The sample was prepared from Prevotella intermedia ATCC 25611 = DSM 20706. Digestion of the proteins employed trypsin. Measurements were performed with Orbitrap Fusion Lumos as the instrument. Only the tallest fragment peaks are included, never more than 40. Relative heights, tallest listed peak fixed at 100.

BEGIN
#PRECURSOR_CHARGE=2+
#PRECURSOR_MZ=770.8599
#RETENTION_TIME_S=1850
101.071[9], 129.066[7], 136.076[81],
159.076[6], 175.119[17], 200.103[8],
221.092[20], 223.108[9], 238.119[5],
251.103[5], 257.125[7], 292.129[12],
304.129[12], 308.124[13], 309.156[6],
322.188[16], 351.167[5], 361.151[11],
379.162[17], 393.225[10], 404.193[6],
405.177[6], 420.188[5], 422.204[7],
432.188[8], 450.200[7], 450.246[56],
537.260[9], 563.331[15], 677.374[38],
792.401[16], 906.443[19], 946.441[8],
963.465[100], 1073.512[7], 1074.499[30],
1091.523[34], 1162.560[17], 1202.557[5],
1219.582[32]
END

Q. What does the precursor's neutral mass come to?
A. By the relation M = (m/z − 1.00728) × 2, M is 1539.705 Da.

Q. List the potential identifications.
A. ASYGAQGNDNIGAFR, very strong, 99%

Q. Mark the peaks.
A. imm(Q) at 101.071; int. GA at 129.066; imm(Y) at 136.076; b2 at 159.076; y1 at 175.119; int. AQ at 200.103; int. YG at 221.092; int. SY-CO at 223.108; int. SY at 251.103; int. GAQ at 257.125; int. YGA at 292.129; b3-H2O at 304.129; int. SYG at 308.124; y2 at 322.188; a4 at 351.167; b4-H2O at 361.151; b4 at 379.162; y3 at 393.225; int. YGAQ at 420.188; a5 at 422.204; b5-H2O at 432.188; b5 at 450.200; y4 at 450.246; y10-H2O^2+ at 537.260; y5 at 563.331; y6 at 677.374; y7 at 792.401; y8 at 906.443; y9-NH3 at 946.441; y9 at 963.465; y10-H2O at 1073.512; y10-NH3 at 1074.499; y10 at 1091.523; y11 at 1162.560; y12-NH3 at 1202.557; y12 at 1219.582